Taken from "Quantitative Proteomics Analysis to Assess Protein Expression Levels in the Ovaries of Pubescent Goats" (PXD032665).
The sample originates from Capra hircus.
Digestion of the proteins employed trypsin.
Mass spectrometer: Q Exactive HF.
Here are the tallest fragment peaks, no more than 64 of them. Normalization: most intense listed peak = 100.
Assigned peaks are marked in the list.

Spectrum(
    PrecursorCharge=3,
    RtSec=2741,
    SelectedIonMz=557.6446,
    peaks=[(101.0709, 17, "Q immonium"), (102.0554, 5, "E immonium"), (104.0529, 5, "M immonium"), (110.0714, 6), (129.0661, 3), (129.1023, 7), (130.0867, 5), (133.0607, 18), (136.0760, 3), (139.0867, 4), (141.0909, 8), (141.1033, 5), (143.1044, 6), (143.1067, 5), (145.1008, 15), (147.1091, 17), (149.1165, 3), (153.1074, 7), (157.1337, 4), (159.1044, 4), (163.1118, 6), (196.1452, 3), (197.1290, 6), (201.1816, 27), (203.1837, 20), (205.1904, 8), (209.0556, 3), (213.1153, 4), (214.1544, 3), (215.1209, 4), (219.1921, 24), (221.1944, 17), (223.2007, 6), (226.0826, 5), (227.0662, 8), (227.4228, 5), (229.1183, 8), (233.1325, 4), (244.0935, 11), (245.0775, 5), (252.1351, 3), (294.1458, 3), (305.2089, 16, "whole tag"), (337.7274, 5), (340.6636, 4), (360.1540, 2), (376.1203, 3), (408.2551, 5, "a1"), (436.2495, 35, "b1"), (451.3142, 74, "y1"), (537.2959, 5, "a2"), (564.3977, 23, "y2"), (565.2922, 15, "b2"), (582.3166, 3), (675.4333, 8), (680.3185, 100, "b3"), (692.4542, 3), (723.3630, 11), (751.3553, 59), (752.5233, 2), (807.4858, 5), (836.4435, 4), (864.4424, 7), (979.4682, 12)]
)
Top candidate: [+304.2054]-MEDEIQGLK[+304.2054] (confidence 0.55); alternatively [+304.2054]-MEDEIGQLK[+304.2054] (confidence 0.40)
Two adjacent residues could be the other way round.
Measured neutral mass: 1669.912 Da